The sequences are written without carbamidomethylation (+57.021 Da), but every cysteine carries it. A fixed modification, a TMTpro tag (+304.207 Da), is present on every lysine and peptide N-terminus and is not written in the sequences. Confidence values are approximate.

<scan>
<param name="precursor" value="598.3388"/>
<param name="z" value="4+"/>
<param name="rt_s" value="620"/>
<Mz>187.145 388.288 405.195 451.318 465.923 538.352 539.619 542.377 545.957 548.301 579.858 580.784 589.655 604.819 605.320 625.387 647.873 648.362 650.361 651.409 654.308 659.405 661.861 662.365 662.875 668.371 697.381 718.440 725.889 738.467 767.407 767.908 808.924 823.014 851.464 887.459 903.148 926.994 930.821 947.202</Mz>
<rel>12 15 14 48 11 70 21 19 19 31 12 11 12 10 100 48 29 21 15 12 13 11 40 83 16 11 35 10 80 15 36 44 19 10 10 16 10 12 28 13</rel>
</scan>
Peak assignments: 605.320 b7^2+; 725.889 b10^2+; 538.352 y2; 451.318 y1; 625.387 y3; 767.908 b11-NH3^2+; 661.861 b8^2+; 767.407 b11-H2O^2+; 697.381 b9^2+; 548.301 b6^2+; 738.467 y4; 926.994 b14^2+; 851.464 b4
ID: FRQDLMNIAGTTLSSK, 99%
PTMs: only the fixed ones
Molecular formula: C92[13C]14H178N24[15N]4O31S
Theoretical neutral mass: 2389.3285 Da
Intensity explained: 55%
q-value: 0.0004
Protein match: T-complex protein 1 subunit beta (CCT2, P78371)
Position in protein: 155-170
Measured neutral mass: 2389.326 Da
Order not shown by the fragments: F1-D4, L5-M6

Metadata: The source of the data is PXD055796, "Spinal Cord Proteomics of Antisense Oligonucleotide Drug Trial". The sample analysed here came from Homo sapiens. Conditions of this sample: run type: fraction series; material: spinal cord tissue; extract: high-pH reversed-phase peptide fraction; fraction: 28. Enzyme: trypsin. Data were collected with HCD fragmentation on Orbitrap Astral.